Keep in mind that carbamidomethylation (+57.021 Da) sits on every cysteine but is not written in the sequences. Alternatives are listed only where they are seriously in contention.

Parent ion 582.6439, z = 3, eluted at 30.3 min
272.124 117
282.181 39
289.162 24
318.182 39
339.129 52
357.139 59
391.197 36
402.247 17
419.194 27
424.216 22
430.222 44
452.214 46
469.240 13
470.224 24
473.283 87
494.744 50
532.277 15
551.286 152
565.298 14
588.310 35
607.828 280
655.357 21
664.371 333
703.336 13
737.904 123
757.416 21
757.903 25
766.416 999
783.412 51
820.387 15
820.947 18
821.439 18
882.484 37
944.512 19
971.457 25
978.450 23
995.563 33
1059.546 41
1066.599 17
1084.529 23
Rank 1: DVGFLLIERDDALGGR
Est. probability: 99%
Mods: none | Bond coverage: 13 of 15 | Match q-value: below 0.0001
Ions assigned:
- y3, 289.162
- y4, 402.247
- y5, 473.283
- y6, 588.310
- y7, 703.336
- y8(2+), 430.222
- y9(2+), 494.744
- y10(2+), 551.286
- y11(2+), 607.828
- y12(2+), 664.371
- y13(2+), 737.904
- y14(2+), 766.416
- b3, 272.124
- b4, 419.194
- b5, 532.277
- b14(2+), 757.903
- y9-NH3, 971.457
- y10-NH3, 1084.529
- y14-H2O(2+), 757.416
- a4, 391.197
- internal GFL, 318.182

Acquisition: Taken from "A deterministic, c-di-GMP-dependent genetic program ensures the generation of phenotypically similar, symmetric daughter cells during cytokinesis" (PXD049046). The sample is from Myxococcus xanthus. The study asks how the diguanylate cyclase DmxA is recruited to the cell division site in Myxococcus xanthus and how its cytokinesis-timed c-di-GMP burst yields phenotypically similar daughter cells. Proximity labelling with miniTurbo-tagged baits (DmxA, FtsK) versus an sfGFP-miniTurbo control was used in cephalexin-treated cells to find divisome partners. Proteins were proteolysed with trypsin. Fragmentation: HCD; instrument: Orbitrap Exploris 480.